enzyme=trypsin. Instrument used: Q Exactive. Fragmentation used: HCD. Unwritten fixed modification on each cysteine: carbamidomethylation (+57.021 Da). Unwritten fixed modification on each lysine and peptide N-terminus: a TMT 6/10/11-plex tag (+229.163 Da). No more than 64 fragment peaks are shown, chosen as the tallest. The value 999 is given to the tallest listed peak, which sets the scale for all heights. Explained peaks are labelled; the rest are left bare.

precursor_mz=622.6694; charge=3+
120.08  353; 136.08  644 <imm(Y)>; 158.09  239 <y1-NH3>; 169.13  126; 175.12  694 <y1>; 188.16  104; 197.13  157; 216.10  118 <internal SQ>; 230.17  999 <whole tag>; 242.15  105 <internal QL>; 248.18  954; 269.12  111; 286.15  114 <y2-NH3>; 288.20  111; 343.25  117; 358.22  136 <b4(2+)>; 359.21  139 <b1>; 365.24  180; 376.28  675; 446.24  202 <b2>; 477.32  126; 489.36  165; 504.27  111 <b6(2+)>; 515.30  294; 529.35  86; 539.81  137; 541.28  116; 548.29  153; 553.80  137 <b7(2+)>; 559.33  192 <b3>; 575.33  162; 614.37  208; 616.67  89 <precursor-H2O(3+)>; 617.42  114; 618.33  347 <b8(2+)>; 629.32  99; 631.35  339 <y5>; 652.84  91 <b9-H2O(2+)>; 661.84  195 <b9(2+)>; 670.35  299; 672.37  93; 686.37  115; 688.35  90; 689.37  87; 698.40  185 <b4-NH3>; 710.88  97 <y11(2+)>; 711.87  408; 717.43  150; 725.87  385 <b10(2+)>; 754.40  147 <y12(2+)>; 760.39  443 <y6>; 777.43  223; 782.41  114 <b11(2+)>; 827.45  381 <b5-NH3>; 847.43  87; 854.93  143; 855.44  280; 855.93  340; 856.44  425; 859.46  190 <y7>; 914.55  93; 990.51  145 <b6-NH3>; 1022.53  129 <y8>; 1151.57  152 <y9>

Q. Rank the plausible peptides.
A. ESLREYVESQLQR
Reliability: secure
Could also be: none

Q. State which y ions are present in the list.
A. y1, y5, y6, y7, y8, y9, y11 and y12.

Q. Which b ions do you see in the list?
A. b1, b2, b3, b4, b6, b7, b8, b9, b10 and b11.